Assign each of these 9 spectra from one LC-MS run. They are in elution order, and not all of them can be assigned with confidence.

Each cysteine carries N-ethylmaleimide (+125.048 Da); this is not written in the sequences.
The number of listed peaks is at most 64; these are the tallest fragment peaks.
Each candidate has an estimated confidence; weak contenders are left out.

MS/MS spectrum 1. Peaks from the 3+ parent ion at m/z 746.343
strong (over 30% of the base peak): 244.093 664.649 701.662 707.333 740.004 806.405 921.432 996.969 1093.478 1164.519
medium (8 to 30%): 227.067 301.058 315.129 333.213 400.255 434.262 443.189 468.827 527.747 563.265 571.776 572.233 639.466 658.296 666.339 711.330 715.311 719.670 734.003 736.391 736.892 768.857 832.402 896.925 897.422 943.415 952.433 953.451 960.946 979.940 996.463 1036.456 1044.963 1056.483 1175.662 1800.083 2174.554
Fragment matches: 333.213 = y3; 434.262 = y4; 806.405 = y7; 921.432 = y8; 1036.456 = y9; 1093.478 = y10; 1164.519 = y11; 832.402 = y15^2; 896.925 = y16^2; 960.946 = y17^2; 996.463 = y18^2; 664.649 = y18^3; 707.333 = y19^3; 244.093 = b2; 315.129 = b3; 443.189 = b4; 572.233 = b5; 943.415 = b8; 571.776 = b10^2; 715.311 = b13^2; 1044.963 = b19^2; 952.433 = y17-NH3^2; 227.067 = b2-NH3; 527.747 = b9-NH3^2; 563.265 = b10-NH3^2; 740.004 = p-NH3^3; 897.422 = y16^2 iso1; 996.969 = y18^2 iso1
Peptide call: DQAQEKENKAGDDGEWTSVK via the M+2 peak (secure)
Mods: none
Bonds covered: 14 of 19

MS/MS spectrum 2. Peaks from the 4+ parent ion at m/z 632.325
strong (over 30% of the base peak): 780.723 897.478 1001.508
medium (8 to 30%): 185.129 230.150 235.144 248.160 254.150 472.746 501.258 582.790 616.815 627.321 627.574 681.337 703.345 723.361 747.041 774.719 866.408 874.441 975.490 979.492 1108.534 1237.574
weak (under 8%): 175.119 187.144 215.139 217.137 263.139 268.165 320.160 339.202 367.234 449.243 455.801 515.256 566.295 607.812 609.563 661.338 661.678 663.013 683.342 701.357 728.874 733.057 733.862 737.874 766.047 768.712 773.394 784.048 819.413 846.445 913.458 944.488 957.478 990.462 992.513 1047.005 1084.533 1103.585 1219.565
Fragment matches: 248.160 = y2; 703.345 = y5; 866.408 = y6; 979.492 = y7; 1108.534 = y8; 1237.574 = y9; 683.342 = y10^2; 733.862 = y11^2; 913.458 = y14^2; 661.338 = y15^3; 1084.533 = y17^2; 723.361 = y17^3; 747.041 = y18^3; 780.723 = y19^3; 185.129 = b2; 773.394 = b14^2; 230.150 = y2-H2O; 1219.565 = y9-H2O; 268.165 = b3-H2O; 339.202 = b4-H2O; 627.321 = p-H2O^4; 187.144 = internal IT-CO; 215.139 = internal IT; 235.144 = internal YV-CO; 263.139 = internal YV; 627.574 = p-H2O^4 iso1; 661.678 = y15^3 iso1
Peptide call: AITAADRPYVTKEELYCNLTK via the M+2 peak (secure)
Mods: only the fixed ones
Bonds covered: 13 of 20

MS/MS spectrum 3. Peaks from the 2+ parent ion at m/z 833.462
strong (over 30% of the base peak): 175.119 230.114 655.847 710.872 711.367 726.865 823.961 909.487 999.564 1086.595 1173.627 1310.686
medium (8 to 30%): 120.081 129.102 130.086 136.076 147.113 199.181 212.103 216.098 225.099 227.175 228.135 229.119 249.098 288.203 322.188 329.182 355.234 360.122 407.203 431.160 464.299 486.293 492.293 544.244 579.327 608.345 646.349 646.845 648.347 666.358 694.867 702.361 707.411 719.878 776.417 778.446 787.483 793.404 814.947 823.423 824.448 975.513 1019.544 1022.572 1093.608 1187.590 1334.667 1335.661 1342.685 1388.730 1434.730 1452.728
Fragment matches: 175.119 = y1; 288.203 = y2; 787.483 = y6; 999.564 = y8; 1086.595 = y9; 1173.627 = y10; 1310.686 = y11; 655.847 = y11^2; 719.878 = y12^2; 776.417 = y13^2; 227.175 = b2; 355.234 = b3; 492.293 = b4; 579.327 = b5; 666.358 = b6; 646.845 = y11-H2O^2; 710.872 = y12-H2O^2; 711.367 = y12-NH3^2; 648.347 = b6-H2O; 199.181 = a2; 464.299 = a4; 823.961 = p-H2O^2; 824.448 = p-NH3^2; 225.099 = internal HS
Peptide call: LLQHSSPDSLWLLR via the M+1 peak (secure)
Mods: none
Bonds covered: 9 of 13

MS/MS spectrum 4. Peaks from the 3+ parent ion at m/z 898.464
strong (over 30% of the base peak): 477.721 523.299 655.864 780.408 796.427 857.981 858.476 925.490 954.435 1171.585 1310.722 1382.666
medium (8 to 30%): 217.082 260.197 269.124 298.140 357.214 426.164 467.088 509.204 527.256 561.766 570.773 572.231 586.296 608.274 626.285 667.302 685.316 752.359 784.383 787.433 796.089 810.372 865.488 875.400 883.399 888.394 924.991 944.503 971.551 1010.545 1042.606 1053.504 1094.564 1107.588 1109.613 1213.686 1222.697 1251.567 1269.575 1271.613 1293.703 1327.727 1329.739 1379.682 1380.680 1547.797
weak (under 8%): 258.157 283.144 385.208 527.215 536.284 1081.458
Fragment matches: 1042.606 = y9; 1310.722 = y12; 655.864 = y12^2; 536.284 = b5; 752.359 = b7; 883.399 = b8; 954.435 = b9; 477.721 = b9^2; 1053.504 = b10; 527.256 = b10^2; 570.773 = b11^2; 1269.575 = b12; 1382.666 = b13; 1293.703 = y12-NH3; 561.766 = b11-H2O^2; 1251.567 = b12-H2O; 626.285 = b12-H2O^2; 269.124 = internal PGN
Peptide call: HGLEVSEMAVSELPGNPNAVWTVKK via the M+1 peak (probable)
Mods: none
Bonds covered: 9 of 24

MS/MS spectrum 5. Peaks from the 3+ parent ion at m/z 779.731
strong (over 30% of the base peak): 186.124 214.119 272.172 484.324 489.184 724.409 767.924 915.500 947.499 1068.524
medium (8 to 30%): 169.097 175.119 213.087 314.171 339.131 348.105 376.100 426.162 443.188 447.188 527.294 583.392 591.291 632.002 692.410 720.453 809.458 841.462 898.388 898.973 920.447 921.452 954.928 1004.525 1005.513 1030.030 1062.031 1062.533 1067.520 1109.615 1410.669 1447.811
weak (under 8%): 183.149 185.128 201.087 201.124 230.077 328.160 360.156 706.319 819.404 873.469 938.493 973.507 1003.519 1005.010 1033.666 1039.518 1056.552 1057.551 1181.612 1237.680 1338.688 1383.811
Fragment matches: 175.119 = y1; 484.324 = y4; 583.392 = y5; 720.453 = y6; 1109.615 = y9; 1237.680 = y10; 1447.811 = y12; 724.409 = y12^2; 767.924 = y13^2; 841.462 = y14^2; 898.973 = y15^2; 947.499 = y16^2; 1005.010 = y17^2; 1062.031 = y18^2; 214.119 = b2; 328.160 = b3; 443.188 = b4; 1383.811 = y12-CH4SO; 692.410 = y12-CH4SO^2; 809.458 = y14-CH4SO^2; 915.500 = y16-CH4SO^2; 938.493 = y16-H2O^2; 1030.030 = y18-CH4SO^2; 426.162 = b4-NH3; 186.124 = a2; 213.087 = internal DP; 230.077 = internal ND; 360.156 = internal PDF; 447.188 = internal PDFS; 1005.513 = y17^2 iso1; 1062.533 = y18^2 iso1
Peptide call: NVNDPDFSPIQEM(+15.99)IHVPIVR via the M+1 peak (secure)
Mods: oxidation on M13
Bonds covered: 13 of 19

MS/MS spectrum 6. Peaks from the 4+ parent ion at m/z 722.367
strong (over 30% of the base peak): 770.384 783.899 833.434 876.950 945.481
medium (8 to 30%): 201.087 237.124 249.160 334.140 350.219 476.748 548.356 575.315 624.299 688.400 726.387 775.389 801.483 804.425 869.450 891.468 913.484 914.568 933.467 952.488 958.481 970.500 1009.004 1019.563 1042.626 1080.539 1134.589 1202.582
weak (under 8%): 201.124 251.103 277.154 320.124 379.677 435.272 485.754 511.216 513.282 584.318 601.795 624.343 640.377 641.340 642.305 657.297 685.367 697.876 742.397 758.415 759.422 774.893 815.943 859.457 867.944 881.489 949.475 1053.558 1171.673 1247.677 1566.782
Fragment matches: 435.272 = y3; 548.356 = y4; 891.468 = y7; 1019.563 = y8; 1134.589 = y9; 1247.677 = y10; 624.343 = y10^2; 697.876 = y11^2; 726.387 = y12^2; 1566.782 = y13; 783.899 = y13^2; 833.434 = y14^2; 876.950 = y15^2; 958.481 = y16^2; 1009.004 = y17^2; 350.219 = b3; 513.282 = b4; 584.318 = b5; 641.340 = b6; 770.384 = b7; 869.450 = b8; 970.500 = b9; 485.754 = b9^2; 759.422 = y6-H2O; 774.893 = y13-H2O^2; 775.389 = y13-NH3^2; 867.944 = y15-H2O^2; 949.475 = y16-H2O^2; 952.488 = b9-H2O; 476.748 = b9-H2O^2; 1202.582 = b11-H2O; 601.795 = b11-H2O^2; 201.124 = internal VT; 251.103 = internal YS; 320.124 = internal N(+0.98)GF
Peptide call: LVHYAGEVTYSVN(+0.98)GFLDKNNDLLFR via the M+1 peak (probable)
Mods: deamidation on N13
Bonds covered: 18 of 24

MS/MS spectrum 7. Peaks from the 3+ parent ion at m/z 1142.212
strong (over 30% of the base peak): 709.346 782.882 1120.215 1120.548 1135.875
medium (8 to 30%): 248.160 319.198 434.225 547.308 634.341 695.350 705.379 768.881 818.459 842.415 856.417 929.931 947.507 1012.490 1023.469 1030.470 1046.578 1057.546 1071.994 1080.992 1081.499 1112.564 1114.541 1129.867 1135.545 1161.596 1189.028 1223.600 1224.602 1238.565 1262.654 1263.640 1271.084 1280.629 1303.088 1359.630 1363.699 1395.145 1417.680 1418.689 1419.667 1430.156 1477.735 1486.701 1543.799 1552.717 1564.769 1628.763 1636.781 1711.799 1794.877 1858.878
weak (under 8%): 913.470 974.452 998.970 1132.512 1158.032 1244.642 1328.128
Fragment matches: 248.160 = y2; 319.198 = y3; 434.225 = y4; 547.308 = y5; 634.341 = y6; 705.379 = y7; 818.459 = y8; 947.507 = y9; 1046.578 = y10; 1161.596 = y11; 1262.654 = y12; 1363.699 = y13; 1477.735 = y14; 1071.994 = y19^2; 913.470 = b9; 1223.600 = b11; 1280.629 = b12; 1417.680 = b13; 709.346 = b13^2; 1564.769 = b14; 782.882 = b14^2; 856.417 = b15^2; 1858.878 = b16; 929.931 = b16^2; 1030.470 = b18^2; 1080.992 = b19^2; 1189.028 = b21^2; 1238.565 = b22^2; 1303.088 = b23^2; 1359.630 = b24^2; 1395.145 = b25^2; 1552.717 = b28^2; 1244.642 = y12-H2O; 1794.877 = y17-CH4SO; 1430.156 = b26-NH3^2; 1486.701 = b27-NH3^2; 1120.215 = p-CH4SO^3; 1135.545 = p-H2O^3; 1135.875 = p-NH3^3; 1081.499 = b19^2 iso1; 1120.548 = p-CH4SO^3 iso1; 1224.602 = b11 iso1; 1418.689 = b13 iso1
Peptide call: TSAGIRPTEFYGHFFM(+15.99)SNTTDVELASIDATK via the M+2 peak (secure)
Mods: oxidation on M16
Bonds covered: 20 of 30

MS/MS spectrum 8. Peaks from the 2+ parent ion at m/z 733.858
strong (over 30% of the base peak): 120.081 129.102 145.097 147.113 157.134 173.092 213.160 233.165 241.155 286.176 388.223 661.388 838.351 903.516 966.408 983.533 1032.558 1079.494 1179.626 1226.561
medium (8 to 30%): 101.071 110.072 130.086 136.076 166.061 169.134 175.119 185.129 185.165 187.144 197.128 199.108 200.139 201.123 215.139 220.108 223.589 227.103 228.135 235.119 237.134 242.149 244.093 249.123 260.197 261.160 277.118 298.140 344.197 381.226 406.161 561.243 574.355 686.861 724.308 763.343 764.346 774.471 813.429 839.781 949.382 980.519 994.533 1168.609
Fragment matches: 175.119 = y1; 561.243 = y4; 724.308 = y5; 838.351 = y6; 966.408 = y7; 1079.494 = y8; 1226.561 = y9; 241.155 = b2; 388.223 = b3; 949.382 = y7-NH3; 213.160 = a2; 101.071 = imm Q; 120.081 = imm F; 136.076 = imm Y
Peptide call: (+26.02)-TLFLQNYACSR (favoured)

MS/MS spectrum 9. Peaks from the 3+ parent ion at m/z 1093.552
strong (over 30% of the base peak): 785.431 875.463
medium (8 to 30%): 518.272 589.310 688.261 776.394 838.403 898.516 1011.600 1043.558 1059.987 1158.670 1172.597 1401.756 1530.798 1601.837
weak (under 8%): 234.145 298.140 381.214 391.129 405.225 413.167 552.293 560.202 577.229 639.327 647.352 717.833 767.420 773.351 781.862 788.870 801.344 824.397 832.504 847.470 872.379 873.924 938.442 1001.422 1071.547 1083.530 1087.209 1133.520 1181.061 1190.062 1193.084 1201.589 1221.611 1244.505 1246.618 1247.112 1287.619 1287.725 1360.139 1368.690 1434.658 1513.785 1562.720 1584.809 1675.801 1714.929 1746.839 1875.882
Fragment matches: 234.145 = y2; 381.214 = y3; 518.272 = y4; 589.310 = y5; 785.431 = y7; 898.516 = y8; 1011.600 = y9; 1158.670 = y10; 1401.756 = y12; 1530.798 = y13; 1601.837 = y14; 1714.929 = y15; 1201.589 = y21^2; 405.225 = b3; 647.352 = b5; 776.394 = b6; 875.463 = b7; 1043.558 = b9; 1172.597 = b10; 1287.619 = b11; 1434.658 = b12; 717.833 = b12^2; 1562.720 = b13; 781.862 = b13^2; 1675.801 = b14; 838.403 = b14^2; 1746.839 = b15; 873.924 = b15^2; 1875.882 = b16; 938.442 = b16^2; 1059.987 = b18^2; 1133.520 = b19^2; 1190.062 = b20^2; 767.420 = y7-H2O; 1584.809 = y14-NH3; 1193.084 = y21-NH3^2; 773.351 = b13-NH3^2; 1181.061 = b20-H2O^2; 847.470 = a7; 1071.547 = p-CH4SO^3; 1087.209 = p-NH3^3; 298.140 = internal PAE; 391.129 = internal DM(+15.99)Q; 413.167 = internal PAED; 552.293 = internal PVAHF; 560.202 = internal PAEDM(+15.99); 639.327 = internal PVAHFS; 688.261 = internal PAEDM(+15.99)Q
Peptide call: TFRIEEVPAEDM(+15.99)QLAENEFLIPVAHFSK via the M+2 peak (secure)
Mods: oxidation on M12
Bonds covered: 20 of 27

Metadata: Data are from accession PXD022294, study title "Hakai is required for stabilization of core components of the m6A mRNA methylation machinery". The sample comes from Drosophila melanogaster. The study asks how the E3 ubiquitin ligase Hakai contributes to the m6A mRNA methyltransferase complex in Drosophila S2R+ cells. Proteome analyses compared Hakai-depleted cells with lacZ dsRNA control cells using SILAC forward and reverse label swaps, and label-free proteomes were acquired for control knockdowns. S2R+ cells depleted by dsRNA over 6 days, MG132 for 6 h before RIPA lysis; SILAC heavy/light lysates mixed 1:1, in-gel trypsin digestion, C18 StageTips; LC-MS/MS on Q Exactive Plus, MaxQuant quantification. Experimental condition: strain: S2R+; material: cells; genotype: control knockdown (lacZ dsRNA). The proteins underwent trypsin digestion. Spectra were recorded on Q Exactive Plus using HCD fragmentation.